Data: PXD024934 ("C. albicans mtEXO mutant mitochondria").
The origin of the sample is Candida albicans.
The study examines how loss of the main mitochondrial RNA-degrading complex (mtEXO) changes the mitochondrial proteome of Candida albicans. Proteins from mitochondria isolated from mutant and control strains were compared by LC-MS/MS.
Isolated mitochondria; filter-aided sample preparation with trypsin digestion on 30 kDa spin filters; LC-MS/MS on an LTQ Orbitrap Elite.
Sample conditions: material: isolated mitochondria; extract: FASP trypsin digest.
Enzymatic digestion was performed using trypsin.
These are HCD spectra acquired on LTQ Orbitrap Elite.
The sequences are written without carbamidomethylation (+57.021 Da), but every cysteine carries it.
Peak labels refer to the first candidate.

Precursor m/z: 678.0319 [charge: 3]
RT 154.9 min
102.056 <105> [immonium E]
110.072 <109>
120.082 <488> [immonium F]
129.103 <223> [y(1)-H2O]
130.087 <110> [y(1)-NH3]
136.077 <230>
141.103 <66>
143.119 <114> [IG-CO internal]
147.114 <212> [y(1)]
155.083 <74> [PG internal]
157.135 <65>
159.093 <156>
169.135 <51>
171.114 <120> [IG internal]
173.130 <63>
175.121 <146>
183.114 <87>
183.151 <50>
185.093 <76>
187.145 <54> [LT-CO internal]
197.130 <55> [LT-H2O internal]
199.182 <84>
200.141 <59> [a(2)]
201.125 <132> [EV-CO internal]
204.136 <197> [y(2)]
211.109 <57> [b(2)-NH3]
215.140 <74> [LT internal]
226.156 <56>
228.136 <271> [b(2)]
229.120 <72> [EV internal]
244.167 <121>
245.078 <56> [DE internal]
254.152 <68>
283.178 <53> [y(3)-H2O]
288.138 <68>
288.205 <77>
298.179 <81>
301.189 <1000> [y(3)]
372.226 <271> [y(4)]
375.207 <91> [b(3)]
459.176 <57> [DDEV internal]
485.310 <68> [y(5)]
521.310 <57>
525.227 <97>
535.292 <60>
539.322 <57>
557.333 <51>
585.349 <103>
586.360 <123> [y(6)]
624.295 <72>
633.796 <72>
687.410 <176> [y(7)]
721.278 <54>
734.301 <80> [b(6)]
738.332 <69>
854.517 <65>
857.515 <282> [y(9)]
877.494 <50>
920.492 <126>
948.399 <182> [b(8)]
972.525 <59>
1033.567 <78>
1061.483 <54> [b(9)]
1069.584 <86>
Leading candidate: INFDDEVDLIGLTTLAPGK picked at isotope +1 90%
Modifications: none
Chemical formula: C91H147N21O31
Calculated monoisotopic mass: 2030.0572 Da
Explained intensity: 64%
Stretches of unproven order: I1-N2, D4-E6, V7-D8, G11-L12